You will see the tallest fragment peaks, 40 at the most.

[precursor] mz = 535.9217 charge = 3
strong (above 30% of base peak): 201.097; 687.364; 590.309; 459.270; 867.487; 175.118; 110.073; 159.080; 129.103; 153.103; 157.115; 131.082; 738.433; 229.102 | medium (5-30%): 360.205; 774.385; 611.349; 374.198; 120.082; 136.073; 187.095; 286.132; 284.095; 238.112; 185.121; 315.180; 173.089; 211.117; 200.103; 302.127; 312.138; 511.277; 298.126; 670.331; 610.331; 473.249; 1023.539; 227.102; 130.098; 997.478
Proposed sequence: SAAEGDSTLSPMVANR
How sure: fairly confident
Other possibilities: none found
Molecular formula: C64H108N20O26S
Theoretical neutral mass: 1604.7464 Da
Precursor error: -2.0 ppm
Intensity explained: 30%
Protein: Two-component system, response regulators consisting of a CheY-like receiver domain and a HTH DNA-binding domain (Cgl2935, Q8NLK7)
Residues: 125-140
Taxon: Corynebacterium glutamicum
Observed mass: 1604.743 Da
Explained peaks:
| m/z | ion |
|---|---|
| 131.082 | a(2) |
| 175.118 | y(1) |
| 360.205 | y(3) |
| 459.270 | y(4) |
| 590.309 | y(5) |
| 670.331 | y(6)-NH3 |
| 687.364 | y(6) |
| 774.385 | y(7) |

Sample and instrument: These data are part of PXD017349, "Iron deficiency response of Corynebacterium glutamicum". The sample analysed here came from Corynebacterium glutamicum ATCC 13032. Protein digestion was performed with trypsin. For these measurements the instrument was TripleTOF 6600.